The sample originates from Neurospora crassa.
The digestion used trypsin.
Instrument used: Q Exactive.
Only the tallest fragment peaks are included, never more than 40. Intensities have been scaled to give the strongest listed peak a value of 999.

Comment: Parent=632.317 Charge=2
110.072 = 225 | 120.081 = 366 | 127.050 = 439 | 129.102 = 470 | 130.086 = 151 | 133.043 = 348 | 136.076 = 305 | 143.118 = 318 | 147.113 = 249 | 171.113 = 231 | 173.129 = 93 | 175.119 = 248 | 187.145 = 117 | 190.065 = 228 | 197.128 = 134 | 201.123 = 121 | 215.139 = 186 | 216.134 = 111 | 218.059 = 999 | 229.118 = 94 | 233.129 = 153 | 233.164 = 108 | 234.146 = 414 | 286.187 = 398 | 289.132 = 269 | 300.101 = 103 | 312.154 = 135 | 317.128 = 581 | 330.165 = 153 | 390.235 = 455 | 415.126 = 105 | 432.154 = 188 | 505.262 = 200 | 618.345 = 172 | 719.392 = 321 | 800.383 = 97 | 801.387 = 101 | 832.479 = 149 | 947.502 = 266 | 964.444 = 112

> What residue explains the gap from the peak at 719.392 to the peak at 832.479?
The observed gap, 113.087, agrees with the residue mass of leucine or isoleucine (L/I), 113.084.

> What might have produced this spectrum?
- C[Carbamidomethyl]GVDLTLDGVSK, probability 99%

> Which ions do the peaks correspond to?
129.10 y1-18; 130.09 y1-17; 133.04 a1; 147.11 y1; 187.15 int. LT-28; 190.07 a2; 197.13 int. LT-18; 201.12 int. DL-28; 215.14 int. LT; 216.13 y2-18; 218.06 b2; 229.12 int. DL; 234.15 y2; 289.13 a3; 312.15 int. DLT-18; 317.13 b3; 330.17 int. DLT; 390.24 y4; 432.15 b4; 505.26 y5; 618.35 y6; 719.39 y7; 832.48 y8; 947.50 y9